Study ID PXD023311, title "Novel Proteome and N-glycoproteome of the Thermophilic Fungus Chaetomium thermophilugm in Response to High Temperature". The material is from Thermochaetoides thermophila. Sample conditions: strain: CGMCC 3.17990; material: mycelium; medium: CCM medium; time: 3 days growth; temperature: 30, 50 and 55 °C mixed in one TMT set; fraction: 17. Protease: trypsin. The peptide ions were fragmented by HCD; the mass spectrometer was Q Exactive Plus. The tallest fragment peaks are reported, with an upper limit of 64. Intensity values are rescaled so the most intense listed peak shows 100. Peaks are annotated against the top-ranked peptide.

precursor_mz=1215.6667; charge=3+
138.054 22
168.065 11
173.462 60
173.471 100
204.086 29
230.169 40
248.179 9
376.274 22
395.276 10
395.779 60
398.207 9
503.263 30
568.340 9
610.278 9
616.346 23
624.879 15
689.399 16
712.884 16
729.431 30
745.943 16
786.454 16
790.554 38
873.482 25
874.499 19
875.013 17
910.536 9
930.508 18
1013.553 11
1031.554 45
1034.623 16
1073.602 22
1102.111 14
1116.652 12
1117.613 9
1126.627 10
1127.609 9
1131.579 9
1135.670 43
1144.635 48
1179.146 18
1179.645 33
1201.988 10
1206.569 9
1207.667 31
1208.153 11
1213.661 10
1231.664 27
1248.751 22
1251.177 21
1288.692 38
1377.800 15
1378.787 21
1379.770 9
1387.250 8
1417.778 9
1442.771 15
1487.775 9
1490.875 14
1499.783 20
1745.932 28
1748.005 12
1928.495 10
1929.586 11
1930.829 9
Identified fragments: 230.17 whole tag; 376.27 y1; 395.78 y3^2; 503.26 b3; 568.34 y6^2; 616.35 b4; 624.88 y7^2; 689.40 y8^2; 729.43 b5; 745.94 y9^2; 786.45 b6; 790.55 y3; 873.48 b7; 930.51 b8; 1013.55 b9-18; 1031.55 b9; 1034.62 y5; 1073.60 y16^2; 1102.11 y17^2; 1126.63 b10-18; 1135.67 y6; 1144.64 b10; 1179.15 y19^2; 1179.65 y19^2+i; 1207.67 y20^2; 1213.66 b11-18; 1231.66 b11; 1248.75 y7; 1251.18 y21^2; 1288.69 b12; 1377.80 y8; 1442.77 b14; 1490.88 y9; 1499.78 b15; 1748.01 y12
Candidate: [TMT6plex]-TGDLLGSGTISGPGGPTEAGSLLEITEN[Deamidated]GK[TMT6plex]K[TMT6plex]
Conf.: 0.98
Calculated monoisotopic mass: 3643.9765 Da
Precursor mass error: +0.5 ppm
Share of listed intensity explained: 63%
Bonds covered: 20 of 30
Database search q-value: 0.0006
From protein: Fumarylacetoacetase (CTHT_0044780, G0S971)
Protein positions: 362-392
Species: Chaetomium thermophilum
Order not fixed by the main ion series: T1-D3, P13-G14, P16-A19, G20-L22, E27-N28, G29-K30